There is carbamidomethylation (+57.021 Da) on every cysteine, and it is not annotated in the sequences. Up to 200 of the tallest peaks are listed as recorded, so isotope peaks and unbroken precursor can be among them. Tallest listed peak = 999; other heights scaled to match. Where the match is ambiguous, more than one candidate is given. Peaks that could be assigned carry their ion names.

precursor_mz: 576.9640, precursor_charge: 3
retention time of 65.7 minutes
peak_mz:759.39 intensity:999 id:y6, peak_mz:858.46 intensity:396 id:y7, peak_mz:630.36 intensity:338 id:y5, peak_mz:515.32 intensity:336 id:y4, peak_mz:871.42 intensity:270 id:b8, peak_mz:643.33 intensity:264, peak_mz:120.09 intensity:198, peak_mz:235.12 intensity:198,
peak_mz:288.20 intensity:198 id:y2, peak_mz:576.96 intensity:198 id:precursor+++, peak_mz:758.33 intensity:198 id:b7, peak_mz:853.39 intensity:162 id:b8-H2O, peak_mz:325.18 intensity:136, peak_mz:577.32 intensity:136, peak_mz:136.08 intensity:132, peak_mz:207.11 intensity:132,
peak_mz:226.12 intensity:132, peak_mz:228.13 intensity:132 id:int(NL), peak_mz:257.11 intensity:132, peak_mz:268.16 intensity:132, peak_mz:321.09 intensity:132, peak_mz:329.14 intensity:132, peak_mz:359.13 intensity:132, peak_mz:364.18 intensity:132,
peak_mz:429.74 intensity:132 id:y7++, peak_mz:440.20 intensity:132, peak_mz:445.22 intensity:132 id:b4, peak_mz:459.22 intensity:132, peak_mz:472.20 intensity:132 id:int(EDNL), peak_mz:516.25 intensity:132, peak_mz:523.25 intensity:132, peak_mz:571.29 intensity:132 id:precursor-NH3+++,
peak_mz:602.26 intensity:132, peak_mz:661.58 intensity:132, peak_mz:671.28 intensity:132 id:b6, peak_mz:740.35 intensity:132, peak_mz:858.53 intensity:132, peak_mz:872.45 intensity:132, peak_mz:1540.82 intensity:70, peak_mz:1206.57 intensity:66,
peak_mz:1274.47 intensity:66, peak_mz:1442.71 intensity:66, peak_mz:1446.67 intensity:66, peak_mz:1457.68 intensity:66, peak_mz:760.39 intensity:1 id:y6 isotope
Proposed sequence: DSNKPESIVEDNLIR - near certain, 99%
PTMs: none
Elemental formula: C72H121N21O28
Calculated monoisotopic mass: 1727.8690 Da
Mass error: +0.7 ppm
Measured neutral mass: 1727.870 Da
Residues the ladder does not order: D1-K4, P5-E6, N12-L13, I14-R15

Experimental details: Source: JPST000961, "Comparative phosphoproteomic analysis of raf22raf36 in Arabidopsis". The sample analysed here came from Arabidopsis thaliana. Proteolytic enzyme: trypsin. Measurements were performed with TripleTOF 5600 as the instrument.